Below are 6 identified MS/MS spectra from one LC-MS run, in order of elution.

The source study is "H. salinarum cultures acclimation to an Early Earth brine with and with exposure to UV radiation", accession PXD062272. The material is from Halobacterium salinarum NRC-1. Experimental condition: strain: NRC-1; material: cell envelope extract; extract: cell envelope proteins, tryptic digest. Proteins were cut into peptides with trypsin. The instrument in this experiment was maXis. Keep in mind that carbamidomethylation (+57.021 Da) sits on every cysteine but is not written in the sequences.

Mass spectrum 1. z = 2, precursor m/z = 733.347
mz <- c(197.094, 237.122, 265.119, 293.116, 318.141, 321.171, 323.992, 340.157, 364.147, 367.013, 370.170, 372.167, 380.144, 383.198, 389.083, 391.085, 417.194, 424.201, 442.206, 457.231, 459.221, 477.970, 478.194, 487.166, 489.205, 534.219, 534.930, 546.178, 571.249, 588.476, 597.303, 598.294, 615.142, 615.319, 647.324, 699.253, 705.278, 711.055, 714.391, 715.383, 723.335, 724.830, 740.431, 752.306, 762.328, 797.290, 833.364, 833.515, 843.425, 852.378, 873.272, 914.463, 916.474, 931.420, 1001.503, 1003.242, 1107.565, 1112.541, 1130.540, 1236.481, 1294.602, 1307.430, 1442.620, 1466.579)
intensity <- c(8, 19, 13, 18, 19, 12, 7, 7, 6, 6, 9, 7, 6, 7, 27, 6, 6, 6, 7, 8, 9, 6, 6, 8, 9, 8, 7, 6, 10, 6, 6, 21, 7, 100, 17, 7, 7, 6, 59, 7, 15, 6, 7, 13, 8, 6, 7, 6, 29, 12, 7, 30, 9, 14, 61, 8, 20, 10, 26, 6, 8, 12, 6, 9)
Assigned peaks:
y6 615.319
y10 1001.503
y7 714.391
y9 914.463
y8 843.425
y11 1130.540
y6-NH3 598.294
internal TY-CO 237.122
b3-H2O 318.141
internal TY 265.119
b7 752.306
y11-H2O 1112.541
internal PTGN 370.170
b5-H2O 534.219
b8-H2O 833.364
y6-H2O 597.303
precursor-NH3++ 724.830
internal YES 380.144
Best match: ATYESAEVPTGNAR
Chance of being right: 0.90
Elemental formula: C61H96N18O24

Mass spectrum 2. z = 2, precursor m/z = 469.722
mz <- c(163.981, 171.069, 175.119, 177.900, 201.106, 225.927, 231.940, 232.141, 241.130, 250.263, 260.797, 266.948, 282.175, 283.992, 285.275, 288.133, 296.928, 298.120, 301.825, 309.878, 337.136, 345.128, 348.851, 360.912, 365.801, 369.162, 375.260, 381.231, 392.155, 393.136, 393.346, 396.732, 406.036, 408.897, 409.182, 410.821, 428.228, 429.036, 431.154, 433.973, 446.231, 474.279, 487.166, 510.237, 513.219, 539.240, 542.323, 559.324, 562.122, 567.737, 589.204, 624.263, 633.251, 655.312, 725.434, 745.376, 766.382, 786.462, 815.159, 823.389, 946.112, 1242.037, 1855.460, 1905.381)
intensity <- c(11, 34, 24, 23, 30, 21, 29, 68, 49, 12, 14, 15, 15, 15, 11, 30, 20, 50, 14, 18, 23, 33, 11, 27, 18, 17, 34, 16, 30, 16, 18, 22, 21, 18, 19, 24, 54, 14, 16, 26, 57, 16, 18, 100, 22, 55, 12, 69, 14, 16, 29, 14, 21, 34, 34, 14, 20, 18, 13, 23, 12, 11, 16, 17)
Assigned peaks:
y4 510.237
y5-CH4SO 559.324
b2-H2O 298.120
y3-NH3 392.155
a2 288.133
y1 175.119
y3 409.182
Best match: EWLTSM(ox)R
Chance of being right: 0.90
Elemental formula: C40H63N11O13S

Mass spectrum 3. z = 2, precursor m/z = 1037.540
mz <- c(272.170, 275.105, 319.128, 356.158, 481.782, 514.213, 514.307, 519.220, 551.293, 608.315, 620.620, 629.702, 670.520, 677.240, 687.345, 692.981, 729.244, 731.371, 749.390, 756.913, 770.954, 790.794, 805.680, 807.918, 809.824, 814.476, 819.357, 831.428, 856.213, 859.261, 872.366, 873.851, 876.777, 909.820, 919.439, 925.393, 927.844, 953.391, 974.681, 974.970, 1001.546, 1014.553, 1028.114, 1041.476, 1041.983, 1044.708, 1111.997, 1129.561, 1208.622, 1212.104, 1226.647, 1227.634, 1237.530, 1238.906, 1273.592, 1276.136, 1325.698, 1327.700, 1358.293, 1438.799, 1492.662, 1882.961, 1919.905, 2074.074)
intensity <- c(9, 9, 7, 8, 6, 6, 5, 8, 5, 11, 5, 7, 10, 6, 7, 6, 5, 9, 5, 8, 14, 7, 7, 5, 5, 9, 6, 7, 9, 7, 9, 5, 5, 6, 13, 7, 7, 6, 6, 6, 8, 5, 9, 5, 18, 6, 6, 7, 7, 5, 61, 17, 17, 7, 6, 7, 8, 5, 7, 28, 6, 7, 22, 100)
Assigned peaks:
precursor 2074.074
y11 1226.647
y13 1438.799
b7-H2O 731.371
y7 814.476
y2 272.170
y12 1325.698
b5-H2O 519.220
b4-H2O 356.158
b8-NH3 831.428
b18-NH3 1882.961
y11-H2O 1208.622
internal PEGET 514.213
b7 749.390
Best match: NGTTYVIVPEGETQTLVPR
Chance of being right: 0.90
Elemental formula: C91H148N24O31

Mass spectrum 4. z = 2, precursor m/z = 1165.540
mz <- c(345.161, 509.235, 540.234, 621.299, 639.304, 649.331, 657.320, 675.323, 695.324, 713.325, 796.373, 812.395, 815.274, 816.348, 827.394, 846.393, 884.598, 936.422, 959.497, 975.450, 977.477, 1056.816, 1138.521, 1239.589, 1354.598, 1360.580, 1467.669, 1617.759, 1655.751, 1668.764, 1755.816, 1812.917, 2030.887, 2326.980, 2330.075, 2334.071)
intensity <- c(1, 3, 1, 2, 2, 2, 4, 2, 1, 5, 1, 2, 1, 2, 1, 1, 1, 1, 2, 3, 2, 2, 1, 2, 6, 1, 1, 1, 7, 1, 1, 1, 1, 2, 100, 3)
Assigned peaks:
precursor 2330.075
y14 1655.751
y11 1354.598
y6 713.325
b7-H2O 657.320
y8 975.450
y4 509.235
b7 675.323
y7 812.395
y6-CH4SO 649.331
y6-H2O 695.324
b9-NH3 846.393
y12 1467.669
b15 1617.759
y9 1138.521
Best match: TVNSSSVSTIDTYYVGFNM(ox)TK
Chance of being right: 0.90
Elemental formula: C101H156N24O37S

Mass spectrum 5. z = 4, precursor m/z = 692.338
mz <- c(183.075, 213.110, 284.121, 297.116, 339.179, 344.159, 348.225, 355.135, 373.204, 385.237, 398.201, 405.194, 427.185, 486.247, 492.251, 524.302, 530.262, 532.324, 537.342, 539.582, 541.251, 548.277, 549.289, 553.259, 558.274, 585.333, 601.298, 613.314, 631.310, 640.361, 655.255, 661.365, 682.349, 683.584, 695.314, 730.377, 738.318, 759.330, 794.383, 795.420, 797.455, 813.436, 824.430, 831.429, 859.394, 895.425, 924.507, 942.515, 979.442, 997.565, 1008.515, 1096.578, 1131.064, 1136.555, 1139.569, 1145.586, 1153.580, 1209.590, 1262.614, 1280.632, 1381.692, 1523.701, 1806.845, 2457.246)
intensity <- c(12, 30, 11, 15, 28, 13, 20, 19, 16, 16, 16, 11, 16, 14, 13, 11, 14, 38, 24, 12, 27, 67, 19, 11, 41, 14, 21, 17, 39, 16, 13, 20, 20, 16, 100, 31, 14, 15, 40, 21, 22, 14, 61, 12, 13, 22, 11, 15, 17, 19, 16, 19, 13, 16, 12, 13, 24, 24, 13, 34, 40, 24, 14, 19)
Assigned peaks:
y6 695.314
y5 548.277
y7 794.383
y13 1280.632
y16 1523.701
y12 1209.590
y8 895.425
y9 1008.515
b9 942.515
y19-H2O 1806.845
y12-CH4SO 1145.586
y13-H2O 1262.614
y8-CH4SO 831.429
b9-H2O 924.507
Best match: LVDGLTTIEATEGGEAGGSLTVM(ox)GTTNR
Chance of being right: 0.90
Elemental formula: C113H192N32O46S
Probable co-eluting peptide: VEDTIYEFPLR/2 at m/z 691.35, with y4 532.324, b5 558.274, y5 661.365, y6 824.430

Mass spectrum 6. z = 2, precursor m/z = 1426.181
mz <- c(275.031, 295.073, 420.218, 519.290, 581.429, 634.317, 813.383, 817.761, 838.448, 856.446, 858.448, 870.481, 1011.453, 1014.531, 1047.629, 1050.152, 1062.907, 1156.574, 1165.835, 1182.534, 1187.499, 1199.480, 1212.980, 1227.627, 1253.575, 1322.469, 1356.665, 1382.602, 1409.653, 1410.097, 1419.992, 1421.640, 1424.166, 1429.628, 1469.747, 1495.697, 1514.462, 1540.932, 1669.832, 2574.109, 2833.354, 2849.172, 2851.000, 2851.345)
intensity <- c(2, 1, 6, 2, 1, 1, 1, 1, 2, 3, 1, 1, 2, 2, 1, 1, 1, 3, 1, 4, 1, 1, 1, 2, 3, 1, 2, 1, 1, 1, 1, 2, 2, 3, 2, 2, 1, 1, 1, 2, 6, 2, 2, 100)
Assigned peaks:
precursor 2851.345
y4 420.218
y11 1182.534
y12 1253.575
b9 856.446
b13 1156.574
b14 1227.627
b15 1356.665
b16 1469.747
b11 1014.531
b9-H2O 838.448
y14 1495.697
y5 519.290
y13 1382.602
y6 634.317
b18 1669.832
Best match: NTAAAVQSLSAAAAEIEAGNYDVDVASSR
Chance of being right: 0.90
Elemental formula: C118H191N35O47